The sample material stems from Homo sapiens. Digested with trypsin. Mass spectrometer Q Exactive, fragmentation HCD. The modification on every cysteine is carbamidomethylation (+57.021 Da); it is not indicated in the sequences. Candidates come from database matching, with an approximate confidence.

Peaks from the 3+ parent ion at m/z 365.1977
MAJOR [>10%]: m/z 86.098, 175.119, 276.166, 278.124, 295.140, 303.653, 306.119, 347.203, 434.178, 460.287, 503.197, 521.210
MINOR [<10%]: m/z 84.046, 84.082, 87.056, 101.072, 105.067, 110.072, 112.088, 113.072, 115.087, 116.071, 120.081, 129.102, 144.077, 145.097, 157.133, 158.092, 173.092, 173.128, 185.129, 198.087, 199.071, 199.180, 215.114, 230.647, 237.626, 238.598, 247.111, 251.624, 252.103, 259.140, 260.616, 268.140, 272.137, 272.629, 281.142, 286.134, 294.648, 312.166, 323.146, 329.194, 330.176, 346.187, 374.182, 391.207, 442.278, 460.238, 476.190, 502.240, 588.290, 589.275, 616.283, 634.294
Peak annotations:
  175.12 y1
  276.17 y2
  347.20 y3
  460.29 y4
  230.65 y4^2
  306.12 b3
  434.18 b4
  521.21 b5
  634.29 b6
  460.24 b9^2
  158.09 y1-NH3
  259.14 y2-NH3
  329.19 y3-H2O
  330.18 y3-NH3
  442.28 y4-H2O
  503.20 b5-H2O
  252.10 b5-H2O^2
  616.28 b6-H2O
  278.12 a3
  145.10 internal AT-CO
  157.13 internal LA-CO
  173.09 internal AT
  185.13 internal LA
  84.05 immonium Q-NH3
  86.10 immonium L/I
  101.07 immonium Q
  110.07 immonium H
  112.09 immonium R-NH3
Ranking:
1) D[-18.0106]AHQSLLATR - 0.85
Calculated mass: 1092.5676 Da | Bond coverage: 7 of 9 | Species: Homo sapiens